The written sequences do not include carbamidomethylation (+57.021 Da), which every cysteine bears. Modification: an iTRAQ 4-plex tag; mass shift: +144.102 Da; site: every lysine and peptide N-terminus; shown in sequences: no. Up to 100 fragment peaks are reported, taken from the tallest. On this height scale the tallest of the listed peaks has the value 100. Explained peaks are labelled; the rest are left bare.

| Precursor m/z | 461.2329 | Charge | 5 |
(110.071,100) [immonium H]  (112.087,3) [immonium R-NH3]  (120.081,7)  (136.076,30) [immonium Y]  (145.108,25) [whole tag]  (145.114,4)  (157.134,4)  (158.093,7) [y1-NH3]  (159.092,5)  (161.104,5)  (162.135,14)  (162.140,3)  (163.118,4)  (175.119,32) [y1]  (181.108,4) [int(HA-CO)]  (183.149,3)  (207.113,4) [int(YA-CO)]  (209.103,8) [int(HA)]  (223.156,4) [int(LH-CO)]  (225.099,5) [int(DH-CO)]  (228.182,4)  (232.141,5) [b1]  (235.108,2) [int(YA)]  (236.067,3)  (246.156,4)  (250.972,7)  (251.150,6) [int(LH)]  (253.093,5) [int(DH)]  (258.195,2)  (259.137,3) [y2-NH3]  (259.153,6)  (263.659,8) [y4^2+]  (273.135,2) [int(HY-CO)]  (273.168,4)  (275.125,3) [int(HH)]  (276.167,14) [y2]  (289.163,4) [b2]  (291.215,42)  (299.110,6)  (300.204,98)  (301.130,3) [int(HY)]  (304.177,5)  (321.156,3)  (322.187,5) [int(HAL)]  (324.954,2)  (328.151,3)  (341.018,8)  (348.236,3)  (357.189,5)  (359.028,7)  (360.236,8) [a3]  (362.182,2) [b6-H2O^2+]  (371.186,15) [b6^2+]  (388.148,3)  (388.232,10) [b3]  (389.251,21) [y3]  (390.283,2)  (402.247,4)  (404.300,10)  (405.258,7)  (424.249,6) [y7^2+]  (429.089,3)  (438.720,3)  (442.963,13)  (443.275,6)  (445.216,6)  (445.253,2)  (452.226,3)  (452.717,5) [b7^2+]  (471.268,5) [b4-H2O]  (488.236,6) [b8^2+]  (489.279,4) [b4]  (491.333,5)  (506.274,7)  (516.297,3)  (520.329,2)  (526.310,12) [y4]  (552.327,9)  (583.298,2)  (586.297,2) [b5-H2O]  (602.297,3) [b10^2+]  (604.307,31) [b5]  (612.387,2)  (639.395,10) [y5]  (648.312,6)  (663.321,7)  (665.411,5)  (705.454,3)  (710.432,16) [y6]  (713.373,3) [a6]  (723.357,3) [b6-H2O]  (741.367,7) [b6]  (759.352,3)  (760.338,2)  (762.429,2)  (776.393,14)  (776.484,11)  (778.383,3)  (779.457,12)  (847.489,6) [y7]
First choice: SGVTDHYALDDHHALHLTR
Certainty: very high
Modified residues: only the fixed ones | Molecular formula: C97[13C]3H152N31[15N]O31 | Calculated mass: 2301.1372 Da | Matched intensity: 52% | Protein match: Methylcrotonoyl-CoA carboxylase beta chain, mitochondrial (Mccc2, Q3ULD5) | Measured neutral mass: 2301.128 Da

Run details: Sample source (organism): Mus musculus. Experimental condition: material: sperm; itraq mix: Cmtm4 knockout and wild type. Proteolysis: trypsin. For these measurements the instrument was Q Exactive.